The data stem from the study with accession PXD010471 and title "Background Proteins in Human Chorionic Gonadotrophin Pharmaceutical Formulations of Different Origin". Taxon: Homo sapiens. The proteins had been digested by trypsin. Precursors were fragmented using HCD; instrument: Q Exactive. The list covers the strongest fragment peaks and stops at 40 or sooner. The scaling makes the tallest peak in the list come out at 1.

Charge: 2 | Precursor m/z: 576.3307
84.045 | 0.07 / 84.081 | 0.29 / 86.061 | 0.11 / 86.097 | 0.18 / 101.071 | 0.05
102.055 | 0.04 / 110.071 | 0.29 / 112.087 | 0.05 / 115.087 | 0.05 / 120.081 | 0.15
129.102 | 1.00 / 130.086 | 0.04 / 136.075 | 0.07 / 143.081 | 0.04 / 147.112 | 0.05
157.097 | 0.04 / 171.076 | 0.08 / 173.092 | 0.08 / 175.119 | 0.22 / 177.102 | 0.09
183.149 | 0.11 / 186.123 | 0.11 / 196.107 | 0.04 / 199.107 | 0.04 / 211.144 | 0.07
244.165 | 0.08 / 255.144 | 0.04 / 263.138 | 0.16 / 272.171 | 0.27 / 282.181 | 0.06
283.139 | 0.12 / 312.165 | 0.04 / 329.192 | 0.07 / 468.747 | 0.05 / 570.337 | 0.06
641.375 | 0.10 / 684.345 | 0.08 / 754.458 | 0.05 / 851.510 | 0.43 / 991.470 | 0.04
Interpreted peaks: 175.119 is y1+, 329.192 is y3+, 570.337 is y5+, 641.375 is y6+, 754.458 is y7+, 851.510 is y8+, 312.165 is y3-NH3+, 283.139 is b3-H2O+, 282.181 is int. PLA, 84.045 is Imm-Q-NH3, 84.081 is Imm-K-NH3, 86.097 is Imm-L/I, 101.071 is Imm-Q, 112.087 is Imm-R-NH3
Match: DGKPLALQPGR (almost certain)
Mods: none; Chemical formula: C50H86N16O15; Calculated mass: 1150.6459 Da; Error: +0.9 ppm; Intensity explained: 36%; Bond coverage: 6 of 10; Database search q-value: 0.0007; Protein: Roundabout homolog 4 (ROBO4, Q8WZ75); Organism: Homo sapiens